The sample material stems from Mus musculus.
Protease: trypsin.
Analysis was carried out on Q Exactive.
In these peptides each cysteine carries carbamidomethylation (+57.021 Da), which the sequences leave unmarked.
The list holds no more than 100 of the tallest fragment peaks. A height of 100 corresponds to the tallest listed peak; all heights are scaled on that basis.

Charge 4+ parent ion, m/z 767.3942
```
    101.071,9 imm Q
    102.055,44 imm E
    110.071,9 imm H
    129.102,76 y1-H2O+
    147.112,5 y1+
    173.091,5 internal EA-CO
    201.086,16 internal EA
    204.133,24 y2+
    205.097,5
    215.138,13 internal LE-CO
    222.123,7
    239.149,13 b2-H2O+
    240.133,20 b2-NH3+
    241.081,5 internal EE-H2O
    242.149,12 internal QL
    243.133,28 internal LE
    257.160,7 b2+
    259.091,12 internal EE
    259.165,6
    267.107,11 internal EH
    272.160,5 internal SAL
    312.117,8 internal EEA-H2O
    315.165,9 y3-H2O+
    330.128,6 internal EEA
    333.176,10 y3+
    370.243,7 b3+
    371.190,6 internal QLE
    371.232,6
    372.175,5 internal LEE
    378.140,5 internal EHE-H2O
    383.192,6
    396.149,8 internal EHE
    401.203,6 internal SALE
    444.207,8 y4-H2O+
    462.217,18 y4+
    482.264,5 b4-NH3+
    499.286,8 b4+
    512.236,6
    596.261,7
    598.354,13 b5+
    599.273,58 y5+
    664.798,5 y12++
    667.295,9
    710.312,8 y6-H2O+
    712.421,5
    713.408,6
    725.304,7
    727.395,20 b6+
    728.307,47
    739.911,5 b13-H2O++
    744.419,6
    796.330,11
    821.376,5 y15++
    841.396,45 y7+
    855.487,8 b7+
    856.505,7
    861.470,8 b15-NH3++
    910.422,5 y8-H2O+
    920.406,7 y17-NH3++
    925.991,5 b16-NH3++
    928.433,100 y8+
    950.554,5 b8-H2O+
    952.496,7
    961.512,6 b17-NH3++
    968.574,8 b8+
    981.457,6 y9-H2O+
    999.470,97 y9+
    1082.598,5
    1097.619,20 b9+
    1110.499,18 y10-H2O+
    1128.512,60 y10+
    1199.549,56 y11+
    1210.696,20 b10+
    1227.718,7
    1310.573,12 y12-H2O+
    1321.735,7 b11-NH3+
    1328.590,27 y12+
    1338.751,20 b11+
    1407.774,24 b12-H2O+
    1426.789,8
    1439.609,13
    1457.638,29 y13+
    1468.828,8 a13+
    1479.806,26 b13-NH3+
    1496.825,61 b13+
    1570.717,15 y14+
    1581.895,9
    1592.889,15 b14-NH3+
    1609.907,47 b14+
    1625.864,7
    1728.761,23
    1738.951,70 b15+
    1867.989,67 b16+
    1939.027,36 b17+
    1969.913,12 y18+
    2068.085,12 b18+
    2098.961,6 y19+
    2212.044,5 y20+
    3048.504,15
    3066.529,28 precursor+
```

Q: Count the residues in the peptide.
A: Peptide length = 27 residues.

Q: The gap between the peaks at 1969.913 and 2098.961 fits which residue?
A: Gap of 129.048 observed, consistent with residue mass 129.043 for glutamate (E).

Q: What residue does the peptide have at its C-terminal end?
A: Residue: lysine (K).

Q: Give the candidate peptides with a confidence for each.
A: KQLEVEKLELQSALEEAEASLEHEEGK
Conf.: 99%

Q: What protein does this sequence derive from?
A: Myosin-6 (Myh6, Q02566), residues 1533 to 1559.

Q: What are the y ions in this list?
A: y1, y2, y3, y4, y5, y7, y8, y9, y10, y11, y12, y13, y14, y15, y18, y19 and y20.

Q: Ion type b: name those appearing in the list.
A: b2, b3, b4, b5, b6, b7, b8, b9, b10, b11, b13, b14, b15, b16, b17 and b18.